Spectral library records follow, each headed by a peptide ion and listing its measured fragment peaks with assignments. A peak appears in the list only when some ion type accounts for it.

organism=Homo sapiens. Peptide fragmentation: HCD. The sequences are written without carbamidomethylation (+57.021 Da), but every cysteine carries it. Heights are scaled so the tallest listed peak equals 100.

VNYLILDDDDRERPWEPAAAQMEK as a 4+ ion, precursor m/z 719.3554
[129.103,13.6] <y1-H2O+>;
[130.087,9.1] <y1-NH3+>;
[136.077,20.3] <Imm-Y>;
[147.114,16.3] <y1+>;
[169.098,15.5] <internal-PA>;
[197.094,18.9] <b2-NH3+>;
[214.120,68.8] <b2+>;
[249.162,11.2] <internal-YL-CO>;
[250.121,8.9] <internal-NY-CO>;
[258.147,9.5] <y2-H2O+>;
[276.158,9.6] <y2+>;
[277.157,8.6] <internal-YL>;
[278.116,6.6] <internal-NY>;
[377.185,28.5] <b3+>;
[391.200,8.9] <internal-NYL>;
[402.184,6.5] <internal-AAQM>;
[407.200,8.6] <y3+>;
[605.295,7.8] <y15+++>;
[643.642,6.6] <y16+++>;
[681.980,6.9] <y17+++>;
[682.311,12.4] <y17+++ M+1>;
[758.022,50.6] <y19+++>;
[795.717,100.0] <y20+++>;
[833.410,54.6] <y21+++>;
[849.928,8.0] <y14++>;
[887.766,81.1] <y22+++>;
[925.786,30.9] <y23+++>;
[1022.475,6.9] <y17++>;
[1136.527,6.5] <y19++>
ID confidence: firm